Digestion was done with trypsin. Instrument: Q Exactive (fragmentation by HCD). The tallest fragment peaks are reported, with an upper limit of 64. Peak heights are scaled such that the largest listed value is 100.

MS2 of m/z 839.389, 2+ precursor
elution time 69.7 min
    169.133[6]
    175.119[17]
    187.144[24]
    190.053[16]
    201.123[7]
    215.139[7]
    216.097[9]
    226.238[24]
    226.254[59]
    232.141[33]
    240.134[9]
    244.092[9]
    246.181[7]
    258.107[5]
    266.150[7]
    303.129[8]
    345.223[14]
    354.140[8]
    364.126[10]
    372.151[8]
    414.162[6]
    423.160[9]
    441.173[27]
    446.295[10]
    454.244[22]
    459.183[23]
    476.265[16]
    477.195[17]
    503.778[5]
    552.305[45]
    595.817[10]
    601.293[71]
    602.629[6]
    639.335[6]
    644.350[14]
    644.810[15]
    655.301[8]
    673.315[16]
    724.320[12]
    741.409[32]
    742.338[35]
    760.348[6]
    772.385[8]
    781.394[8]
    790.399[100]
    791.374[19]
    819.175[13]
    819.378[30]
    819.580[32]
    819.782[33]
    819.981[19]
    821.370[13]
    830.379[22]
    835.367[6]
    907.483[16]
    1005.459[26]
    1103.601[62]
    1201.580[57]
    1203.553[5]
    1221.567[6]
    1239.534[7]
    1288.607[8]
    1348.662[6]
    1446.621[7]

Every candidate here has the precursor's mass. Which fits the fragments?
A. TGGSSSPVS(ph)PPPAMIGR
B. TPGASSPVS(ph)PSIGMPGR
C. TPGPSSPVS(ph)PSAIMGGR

A.

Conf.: 0.99
Peak identities:
ion	m/z
y1	175.119
y2	232.141
y3	345.223
y4	476.265
y6	644.350
y7	741.409
y9	1005.459
y11	1201.580
y11^2	601.293
y12	1288.607
y12^2	644.810
y15^2	760.348
b3	216.097
b4	303.129
b6	477.195
b8	673.315
b15	1446.621
y9-H3PO4	907.483
y9-H3PO4^2	454.244
y10-H3PO4^2	503.778
y11-H3PO4	1103.601
y11-H3PO4^2	552.305
y12-H3PO4^2	595.817
y13-H3PO4^2	639.335
b5-H2O	372.151
b6-H2O	459.183
b8-H2O	655.301
b9-H3PO4	742.338
b15-H3PO4	1348.662
p-H3PO4^2	790.399
p-H2O^2	830.379
int. PPA	266.150
int. PVS(ph)	364.126